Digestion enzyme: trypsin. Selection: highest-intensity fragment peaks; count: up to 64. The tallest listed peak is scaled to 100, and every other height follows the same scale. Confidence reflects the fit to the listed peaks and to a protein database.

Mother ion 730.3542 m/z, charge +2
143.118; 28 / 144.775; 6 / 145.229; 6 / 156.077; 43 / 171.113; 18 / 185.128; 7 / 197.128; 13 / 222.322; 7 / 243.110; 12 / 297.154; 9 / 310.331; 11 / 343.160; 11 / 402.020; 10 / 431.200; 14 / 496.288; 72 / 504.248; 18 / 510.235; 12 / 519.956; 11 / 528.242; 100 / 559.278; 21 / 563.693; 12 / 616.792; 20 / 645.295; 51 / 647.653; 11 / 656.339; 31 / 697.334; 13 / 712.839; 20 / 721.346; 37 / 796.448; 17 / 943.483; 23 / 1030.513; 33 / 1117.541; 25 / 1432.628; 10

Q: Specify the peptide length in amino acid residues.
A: The peptide has 15 residues.

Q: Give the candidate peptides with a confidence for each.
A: GLGDSSSSLKPTSSH
Confidence in the match: 0.99

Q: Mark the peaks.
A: {"y1 +H": 156.077, "y2 +S": 243.110, "y5 +PTS": 528.242, "y6 +K": 656.339, "y9 +SSL": 943.483, "y10 +S": 1030.513, "y11 +S": 1117.541, "y11++": 559.278, "y12++ +D": 616.792, "y13++ +G": 645.295, "b2 +GL": 171.113, "b4 +GD": 343.160, "y5-H2O": 510.235, "a2": 143.118, "precursor-H2O++": 721.346}

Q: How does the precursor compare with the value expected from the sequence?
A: The calculated m/z is 730.3548, so the error is -0.8 ppm.

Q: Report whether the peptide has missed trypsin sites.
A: No missed sites.

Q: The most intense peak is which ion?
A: That peak, m/z 528.242, is y5: the last 5 residues (PTSSH), charge 1+.